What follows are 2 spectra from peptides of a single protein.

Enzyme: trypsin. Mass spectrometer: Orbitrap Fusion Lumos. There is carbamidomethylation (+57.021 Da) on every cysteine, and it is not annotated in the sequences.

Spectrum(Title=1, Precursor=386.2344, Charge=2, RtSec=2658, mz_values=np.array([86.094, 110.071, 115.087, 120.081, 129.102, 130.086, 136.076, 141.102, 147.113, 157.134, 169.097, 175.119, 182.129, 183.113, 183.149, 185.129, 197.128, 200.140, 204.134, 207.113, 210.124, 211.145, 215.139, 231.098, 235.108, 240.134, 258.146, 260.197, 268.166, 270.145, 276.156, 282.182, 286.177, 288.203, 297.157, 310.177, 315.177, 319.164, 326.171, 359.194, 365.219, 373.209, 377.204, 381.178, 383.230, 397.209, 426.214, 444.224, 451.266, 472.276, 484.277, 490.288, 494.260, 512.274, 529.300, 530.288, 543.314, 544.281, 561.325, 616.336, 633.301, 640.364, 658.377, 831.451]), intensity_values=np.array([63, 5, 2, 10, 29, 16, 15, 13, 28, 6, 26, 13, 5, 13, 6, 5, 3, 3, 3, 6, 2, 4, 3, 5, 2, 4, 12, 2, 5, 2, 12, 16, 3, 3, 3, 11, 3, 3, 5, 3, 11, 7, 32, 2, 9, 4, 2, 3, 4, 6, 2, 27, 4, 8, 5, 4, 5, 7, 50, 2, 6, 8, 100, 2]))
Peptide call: IPALTEK, probability 0.99
Annotation: y1-H2O = 129.102, y1-NH3 = 130.086, int. PA-CO = 141.102, y1 = 147.113, int. AL-CO = 157.134, int. PA = 169.097, a2 = 183.149, int. AL = 185.129, int. LT-H2O = 197.128, b2 = 211.145, int. LT = 215.139, int. TE = 231.098, y2-H2O = 258.146, int. ALT-H2O = 268.166, y2 = 276.156, b3 = 282.182, int. ALT = 286.177, y3-H2O = 359.194, y3 = 377.204, int. PALT = 383.230, y4-H2O = 472.276, y4 = 490.288, int. PALTE = 512.274, y5-H2O = 543.314, y5 = 561.325, y6-H2O = 640.364, y6 = 658.377

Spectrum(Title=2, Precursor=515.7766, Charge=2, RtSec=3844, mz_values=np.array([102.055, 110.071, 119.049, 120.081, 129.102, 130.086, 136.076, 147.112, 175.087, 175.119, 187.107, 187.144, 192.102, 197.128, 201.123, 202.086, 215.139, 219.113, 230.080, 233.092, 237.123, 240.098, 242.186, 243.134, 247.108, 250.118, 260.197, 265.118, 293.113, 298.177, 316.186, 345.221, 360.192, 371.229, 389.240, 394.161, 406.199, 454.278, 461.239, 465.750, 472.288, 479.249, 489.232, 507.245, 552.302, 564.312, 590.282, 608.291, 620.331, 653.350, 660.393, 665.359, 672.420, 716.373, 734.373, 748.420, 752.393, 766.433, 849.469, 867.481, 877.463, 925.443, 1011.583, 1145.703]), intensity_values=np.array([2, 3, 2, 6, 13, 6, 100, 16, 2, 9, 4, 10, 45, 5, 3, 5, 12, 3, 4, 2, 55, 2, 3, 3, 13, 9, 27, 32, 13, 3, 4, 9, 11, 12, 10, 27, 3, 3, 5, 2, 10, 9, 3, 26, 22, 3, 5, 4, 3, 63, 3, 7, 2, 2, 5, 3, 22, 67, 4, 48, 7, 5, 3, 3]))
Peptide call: YTITYEIK, probability 0.99
Annotation: imm. E = 102.055, y1-H2O = 129.102, y1-NH3 = 130.086, imm. Y = 136.076, y1 = 147.112, int. TI-CO = 187.144, int. TI-H2O = 197.128, int. TI = 215.139, a2 = 237.123, y2-H2O = 242.186, int. EI = 243.134, b2-H2O = 247.108, y2 = 260.197, b2 = 265.118, int. YE = 293.113, int. TIT-H2O = 298.177, int. TIT = 316.186, b3-H2O = 360.192, y3-H2O = 371.229, y3 = 389.240, int. TYE = 394.161, int. YEI = 406.199, b4-H2O = 461.239, b4 = 479.249, int. ITYE = 507.245, y4 = 552.302, y5 = 653.350, y6-H2O = 748.420, y6 = 766.433, y7-H2O = 849.469, y7 = 867.481

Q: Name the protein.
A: PLAT domain-containing protein (g.19233, A0A1B6GEY0, Cuerna arida).